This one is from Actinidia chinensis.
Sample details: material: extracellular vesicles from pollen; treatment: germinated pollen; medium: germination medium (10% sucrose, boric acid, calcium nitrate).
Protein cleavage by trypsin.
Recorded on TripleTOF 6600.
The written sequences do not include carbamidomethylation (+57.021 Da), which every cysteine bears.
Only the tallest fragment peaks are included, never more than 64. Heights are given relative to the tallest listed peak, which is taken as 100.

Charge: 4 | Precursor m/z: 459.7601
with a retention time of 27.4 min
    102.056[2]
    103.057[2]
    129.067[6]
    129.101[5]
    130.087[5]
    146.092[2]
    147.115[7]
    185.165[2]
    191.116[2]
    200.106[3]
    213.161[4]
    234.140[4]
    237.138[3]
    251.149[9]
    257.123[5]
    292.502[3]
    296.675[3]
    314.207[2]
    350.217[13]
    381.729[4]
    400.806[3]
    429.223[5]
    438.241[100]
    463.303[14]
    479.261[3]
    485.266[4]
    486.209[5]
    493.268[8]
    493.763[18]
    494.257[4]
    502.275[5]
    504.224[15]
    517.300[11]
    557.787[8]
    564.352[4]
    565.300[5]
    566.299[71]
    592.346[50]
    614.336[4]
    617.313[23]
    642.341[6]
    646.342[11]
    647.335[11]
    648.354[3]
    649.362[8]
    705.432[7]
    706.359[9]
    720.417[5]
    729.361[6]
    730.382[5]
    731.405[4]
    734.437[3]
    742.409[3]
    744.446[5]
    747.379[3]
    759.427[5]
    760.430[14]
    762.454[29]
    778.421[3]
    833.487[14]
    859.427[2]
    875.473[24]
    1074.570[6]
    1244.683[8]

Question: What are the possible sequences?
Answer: LHVIELGAQPGRPSFSK (prob. 99%)

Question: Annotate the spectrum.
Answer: y1 147.115 | y5 565.300 | y7 778.421 | y8 875.473 | y8^2 438.241 | y9^2 502.275 | y10 1074.570 | y11^2 566.299 | y12 1244.683 | b2 251.149 | b3 350.217 | b4 463.303 | b5 592.346 | b5^2 296.675 | b6 705.432 | b7 762.454 | b7^2 381.729 | b8 833.487 | y1-18 129.101 | y1-17 130.087 | y9-18^2 493.268 | y9-17^2 493.763 | y11-17^2 557.787 | y12-17^2 614.336 | b7-18 744.446 | a5 564.352 | int(GA) 129.067 | int(VI-28) 185.165 | int(VI) 213.161 | int(GAQ) 257.123 | int(HVIE) 479.261 | int(PGRPSF) 642.341 | imm E 102.056
Further peaks fit a co-eluting peptide: KGTCGLLEEIQK [z=3] - b5 504.224 | y4 517.300 | b6 617.313 | y5 646.342 | y6 759.427